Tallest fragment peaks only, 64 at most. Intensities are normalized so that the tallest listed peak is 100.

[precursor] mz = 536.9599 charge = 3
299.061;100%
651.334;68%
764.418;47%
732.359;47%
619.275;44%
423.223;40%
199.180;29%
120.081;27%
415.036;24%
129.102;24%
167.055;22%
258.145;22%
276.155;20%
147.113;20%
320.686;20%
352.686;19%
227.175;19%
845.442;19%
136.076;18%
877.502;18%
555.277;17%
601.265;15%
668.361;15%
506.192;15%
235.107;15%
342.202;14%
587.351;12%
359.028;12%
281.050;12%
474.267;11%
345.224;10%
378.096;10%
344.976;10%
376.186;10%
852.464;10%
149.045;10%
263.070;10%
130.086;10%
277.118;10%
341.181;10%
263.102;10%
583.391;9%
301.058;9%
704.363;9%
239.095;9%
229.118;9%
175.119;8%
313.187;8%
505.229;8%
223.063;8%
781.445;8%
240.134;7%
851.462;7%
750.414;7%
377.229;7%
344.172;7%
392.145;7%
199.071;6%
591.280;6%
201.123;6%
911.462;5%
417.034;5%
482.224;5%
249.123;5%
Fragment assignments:
- 147.113: y1 +K
- 276.155: y2 +E
- 423.223: y3 +F
- 651.334: y5 +LD
- 764.418: y6 +I
- 877.502: y7 +I
- 263.070: b2 +M[Oxidation]D
- 378.096: b3 +D
- 506.192: b4 +K
- 619.275: b5 +L
- 732.359: b6 +I
- 845.442: b7 +I
- 129.102: y1-H2O
- 130.086: y1-NH3
- 258.145: y2-H2O
- 199.071: b2-CH4SO
- 555.277: b5-CH4SO
- 601.265: b5-H2O
- 668.361: b6-CH4SO
- 781.445: b7-CH4SO
- 591.280: a5
- 704.363: a6
- 199.180: int(LI-CO)
- 201.123: int(LD-CO)
- 227.175: int(LI)
- 229.118: int(LD)
- 235.107: int(DF-CO)
- 249.123: int(FE-CO)
- 263.102: int(DF)
- 277.118: int(FE)
- 342.202: int(ILD)
- 376.186: int(LDF)
- 392.145: int(DFE)
- 505.229: int(LDFE)
- 120.081: imm(F)
What it could be: {"M[Oxidation]DDKLIIILDFEK": "99%"}
Mods: oxidation on M1
Formula: C73H121N15O23S
Precursor mass error: +6.1 ppm
Bond coverage: 10 of 12
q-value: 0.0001
From protein: Stage 0 sporulation protein A homolog (cheV, C7G6V9)
Precursor neutral mass: 1607.858 Da
Order taken from the database: M1-D2, L9-D10

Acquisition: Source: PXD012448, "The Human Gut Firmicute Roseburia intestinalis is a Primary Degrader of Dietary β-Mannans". Sample from Roseburia intestinalis L1-82. Conditions of this sample: strain: L1-82; genome: PRJNA30005; medium: YCFA with 0.5% glucose; time: mid-exponential phase. The proteins had been digested by trypsin. Mass spectrometer: Q Exactive. Fragmentation method: HCD.